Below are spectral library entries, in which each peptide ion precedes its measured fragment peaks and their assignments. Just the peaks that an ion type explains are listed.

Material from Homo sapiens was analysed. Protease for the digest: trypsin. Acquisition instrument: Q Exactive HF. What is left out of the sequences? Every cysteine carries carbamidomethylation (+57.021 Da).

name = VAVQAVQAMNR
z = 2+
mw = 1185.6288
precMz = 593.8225
789.401	100.0 y7+
171.113	77.9 b2+
917.466	72.4 y8+
619.298	57.8 y5+
718.367	56.2 y6+
143.118	40.6 a2+
228.134	35.4 int VQ
299.172	34.3 int AVQ
491.239	28.8 y4+
1016.524	23.4 y9+
900.424	23.0 y8-NH3+
370.207	18.9 int AVQA
420.203	18.5 y3+
175.119	15.8 y1+
1087.549	7.9 y10+
469.280	7.9 b5+
270.180	7.3 b3+
101.071	7.1 immonium Q
200.140	5.5 int VQ-CO
272.136	5.3 y2-NH3+
200.102	5.1 int QA
398.241	4.8 b4+
772.389	4.4 y7-NH3+
//
Confidence in the match: firm, 99%

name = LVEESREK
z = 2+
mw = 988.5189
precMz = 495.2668
777.374	100.0 y6+
185.165	99.0 a2+
648.331	25.7 y5+
519.289	23.1 y4+
213.160	20.7 b2+
876.443	20.7 y7+
759.362	14.8 y6-H2O+
438.725	14.2 y7++
380.187	11.7 y6-H2O++
129.103	9.1 y1-H2O+
760.350	8.5 y6-NH3+
389.190	5.5 y6++
229.118	2.7 int VE
201.123	2.4 int VE-CO
630.322	2.2 y5-H2O+
147.112	2.1 y1+
432.257	1.6 y3+
324.670	1.4 y5++
130.087	1.3 y1-NH3+
276.156	1.2 y2+
342.200	1.1 b3+
258.145	1.0 y2-H2O+
//
Confidence in the match: firm, 99%

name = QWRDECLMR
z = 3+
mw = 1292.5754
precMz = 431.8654
425.863	100.0 precursor-H2O+++
306.159	85.8 y2+
175.119	83.2 y1+
419.243	72.8 y3+
569.247	50.7 b4-NH3+
579.273	34.9 y4+
698.291	32.2 b5-NH3+
490.224	31.6 y7++
133.044	30.5 immonium C(cam)
583.262	26.7 y8++
284.635	25.0 b4-H2O++
289.132	17.1 y2-NH3+
102.055	15.6 immonium E
429.170	14.6 b6-H2O++
715.321	14.4 b5+
101.072	13.1 a1+
158.093	7.7 y1-NH3+
104.053	7.2 immonium M
858.323	6.7 b6-NH3+
454.220	6.6 b3-NH3+
112.087	6.4 immonium R-NH3
159.091	6.2 immonium W
562.248	5.8 y4-NH3+
//
Confidence in the match: firm, 99%

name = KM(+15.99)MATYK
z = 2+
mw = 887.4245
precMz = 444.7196
129.102	100.0 y1-H2O+
147.113	34.2 y1+
130.086	26.3 y1-NH3+
136.076	24.0 immonium Y
696.338	19.8 y6-CH4SO+
310.176	11.3 y2+
613.305	9.5 y5+
411.223	8.4 y3+
482.260	7.8 y4+
412.721	7.2 precursor-CH4SO++
101.108	2.8 a1+
212.140	2.6 b2-CH4SO+
304.131	2.3 int MAT
436.205	2.2 precursor-NH3++
259.114	2.2 b2-NH3+
292.166	2.1 y2-H2O+
515.265	2.0 b5-CH4SO+
//
Confidence in the match: firm, 98%

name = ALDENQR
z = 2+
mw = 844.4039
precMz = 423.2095
661.290	100.0 y5+
157.134	86.9 a2+
546.264	30.3 y4+
175.119	19.1 y1+
417.221	15.0 y3+
185.129	14.3 b2+
229.119	5.8 int LD
644.265	5.1 y5-NH3+
528.252	4.9 y4-H2O+
400.193	4.8 y3-NH3+
303.178	4.3 y2+
101.072	4.1 immonium Q
201.124	3.9 int LD-CO
245.076	2.4 int DE
300.154	2.3 b3+
643.278	2.0 y5-H2O+
158.094	2.0 y1-NH3+
243.109	1.9 int NQ
529.237	1.9 y4-NH3+
286.151	1.9 y2-NH3+
112.088	1.8 immonium R-NH3
217.083	1.4 int DE-CO
//
Confidence in the match: firm, 99%